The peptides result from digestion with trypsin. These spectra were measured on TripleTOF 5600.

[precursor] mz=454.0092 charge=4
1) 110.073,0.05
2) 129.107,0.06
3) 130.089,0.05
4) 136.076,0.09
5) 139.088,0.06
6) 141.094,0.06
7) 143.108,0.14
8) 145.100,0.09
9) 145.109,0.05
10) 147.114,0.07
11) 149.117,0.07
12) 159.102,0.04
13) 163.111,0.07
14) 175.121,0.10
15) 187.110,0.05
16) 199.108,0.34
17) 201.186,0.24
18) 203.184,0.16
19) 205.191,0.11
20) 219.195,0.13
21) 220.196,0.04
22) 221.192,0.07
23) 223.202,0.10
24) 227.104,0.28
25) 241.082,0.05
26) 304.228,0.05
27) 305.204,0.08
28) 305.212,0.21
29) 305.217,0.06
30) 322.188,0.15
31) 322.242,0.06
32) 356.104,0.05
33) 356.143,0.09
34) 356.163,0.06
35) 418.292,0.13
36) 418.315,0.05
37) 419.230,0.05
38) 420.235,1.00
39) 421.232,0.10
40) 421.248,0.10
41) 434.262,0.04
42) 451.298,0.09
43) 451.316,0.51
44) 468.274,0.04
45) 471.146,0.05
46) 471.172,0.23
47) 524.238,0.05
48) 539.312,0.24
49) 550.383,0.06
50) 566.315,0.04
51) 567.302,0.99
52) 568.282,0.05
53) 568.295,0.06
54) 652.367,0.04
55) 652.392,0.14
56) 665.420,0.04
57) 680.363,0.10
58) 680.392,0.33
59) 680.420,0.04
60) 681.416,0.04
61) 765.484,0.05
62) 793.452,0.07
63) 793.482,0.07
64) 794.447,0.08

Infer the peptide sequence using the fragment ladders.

Precursor: m/z 454.0092; charge: 4+; neutral mass: 1812.008 Da.

Beginning at water plus a proton (19.018), read the y ions from the C-terminus:
y1 451.316: +432.298 = K(+304.21)
y2 550.383: +99.067 = V
y3 665.420: +115.037 = D
y4 794.447: +129.027 = E
The last y ion falls 1018.57 short of MH+, which corresponds to a gap, left open

From a start of one proton (1.007), the b ions read from the N-terminal end:
b1 420.235: +419.228 = D with the terminal +304.21
b2 567.302: +147.067 = F
b3 680.392: +113.090 = L/I
b4 793.482: +113.090 = L/I

Between the cleavages of b 793.482 and y 794.447, by the precursor mass: 226.09 = a gap (could be E + P, in either order)

These singly charged ions give only part of the sequence: [iTRAQ8plex]-DFLL[226.09 Da]EDVK[iTRAQ8plex]. Leu and Ile weigh the same, so both are written L.

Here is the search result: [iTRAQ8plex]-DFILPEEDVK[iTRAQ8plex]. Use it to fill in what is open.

226.09 Da is PE, whose residues add up to 226.095.
The peptide's calculated mass is 1812.013 Da.

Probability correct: 0.99
Interpreted peaks: whole tag at 305.212, internal PEE at 356.143, b1 at 420.235, y1 at 451.316, internal PEED at 471.172, a2 at 539.312, y2 at 550.383, b2 at 567.302, a3 at 652.392, y3 at 665.420, b3 at 680.392, b4 at 793.482, y4 at 794.447